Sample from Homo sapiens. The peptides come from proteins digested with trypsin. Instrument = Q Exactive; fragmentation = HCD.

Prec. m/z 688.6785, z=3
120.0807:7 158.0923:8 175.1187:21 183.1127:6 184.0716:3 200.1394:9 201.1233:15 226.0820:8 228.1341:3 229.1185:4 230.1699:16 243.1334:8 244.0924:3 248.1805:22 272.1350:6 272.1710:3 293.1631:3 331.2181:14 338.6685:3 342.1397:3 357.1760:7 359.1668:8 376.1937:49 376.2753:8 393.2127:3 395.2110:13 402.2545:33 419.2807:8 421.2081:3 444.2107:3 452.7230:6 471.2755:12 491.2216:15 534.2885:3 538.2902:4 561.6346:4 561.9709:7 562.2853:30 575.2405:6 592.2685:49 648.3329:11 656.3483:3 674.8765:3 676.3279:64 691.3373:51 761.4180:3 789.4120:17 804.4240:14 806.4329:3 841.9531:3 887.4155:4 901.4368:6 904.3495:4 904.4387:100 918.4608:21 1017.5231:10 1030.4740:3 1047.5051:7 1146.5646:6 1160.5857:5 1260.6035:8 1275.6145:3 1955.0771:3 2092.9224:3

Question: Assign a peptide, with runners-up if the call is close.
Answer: (tmt)-TAC(cam)NLDLENLVTDSNR, confident, 99%

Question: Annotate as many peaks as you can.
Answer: {"y1-NH3": 158.09, "y1": 175.12, "internal VT-H2O": 183.11, "internal NL-CO": 200.14, "internal VT": 201.12, "internal EN-H2O": 226.08, "internal NL": 228.13, "internal LD": 229.12, "whole tag": 230.17, "internal LE": 243.13, "internal EN": 244.09, "y2-NH3": 272.14, "b1": 331.22, "internal LEN": 357.18, "y3-NH3": 359.17, "y3": 376.19, "b2": 402.25, "y4": 491.22, "a3": 534.29, "b3": 562.29, "y5-NH3": 575.24, "y5": 592.27, "a4": 648.33, "b4": 676.33, "y6": 691.34, "a5": 761.42, "b5": 789.41, "y7": 804.42, "b6-NH3": 887.42, "y8-NH3": 901.44, "b6": 904.44, "y8": 918.46, "b7": 1017.52, "y9-NH3": 1030.47, "y9": 1047.51, "b8": 1146.56, "y10": 1160.59, "b9": 1260.60, "y11": 1275.61}

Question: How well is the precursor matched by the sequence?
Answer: Since the calculated m/z is 688.6792, the error works out to -0.9 ppm.